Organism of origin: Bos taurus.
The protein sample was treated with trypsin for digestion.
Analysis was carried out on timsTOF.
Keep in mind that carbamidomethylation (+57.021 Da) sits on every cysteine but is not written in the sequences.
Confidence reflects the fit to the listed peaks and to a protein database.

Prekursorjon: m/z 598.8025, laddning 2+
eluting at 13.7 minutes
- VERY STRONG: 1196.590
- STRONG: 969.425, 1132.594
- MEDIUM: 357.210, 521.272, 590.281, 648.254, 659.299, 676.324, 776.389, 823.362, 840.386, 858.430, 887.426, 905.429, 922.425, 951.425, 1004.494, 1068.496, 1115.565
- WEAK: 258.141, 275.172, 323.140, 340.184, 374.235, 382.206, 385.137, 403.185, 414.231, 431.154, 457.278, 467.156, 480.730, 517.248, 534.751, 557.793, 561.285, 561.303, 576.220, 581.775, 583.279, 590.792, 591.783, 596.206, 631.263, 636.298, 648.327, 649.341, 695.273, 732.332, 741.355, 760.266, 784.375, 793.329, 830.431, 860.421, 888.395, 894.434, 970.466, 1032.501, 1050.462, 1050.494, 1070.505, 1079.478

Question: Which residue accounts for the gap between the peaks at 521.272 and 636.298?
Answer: That is a gap of 115.026, so it matches aspartate (D) (residue mass 115.027).

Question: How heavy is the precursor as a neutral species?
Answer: 1195.590 Da, found by subtracting 1.00728 from the m/z and multiplying the difference by 2.

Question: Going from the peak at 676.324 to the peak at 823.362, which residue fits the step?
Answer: That is a gap of 147.038, so it matches methionine (M) with oxidation (residue mass 147.035).

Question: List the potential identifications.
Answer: KVEGFDM[Oxidation]VQK
Chance of being right: 0.99
Next best: nothing close

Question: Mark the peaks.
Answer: y2-NH3 at 258.141, y2 at 275.172, b3-NH3 at 340.184, b3 at 357.210, y3 at 374.235, b7-H2O²⁺ at 403.185, b4 at 414.231, GFDM[Oxidation] internal at 467.156, y4 at 521.272, y9²⁺ at 534.751, b5 at 561.303, parent-NH3²⁺ at 590.281, y5 at 636.298, a6 at 648.327, b6-NH3 at 659.299, b6 at 676.324, y7-CH4SO at 776.389, b7 at 823.362, y7 at 840.386, b8-CH4SO at 858.430, a8 at 894.434, y8-CH4SO at 905.429, b8 at 922.425, y8-H2O at 951.425, y8 at 969.425, y9-CH4SO at 1004.494, b9 at 1050.494, y9 at 1068.496, parent at 1196.590

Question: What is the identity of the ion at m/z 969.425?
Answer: At m/z 969.425 the ion is y8, which denotes the last 8 residues (EGFDMVQK), charge 1+.

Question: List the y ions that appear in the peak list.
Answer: y2, y3, y4, y5, y7, y8 and y9.

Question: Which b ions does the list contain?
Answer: b3, b4, b5, b6, b7, b8 and b9.

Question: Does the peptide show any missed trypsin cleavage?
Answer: Missed sites: 1, after K1.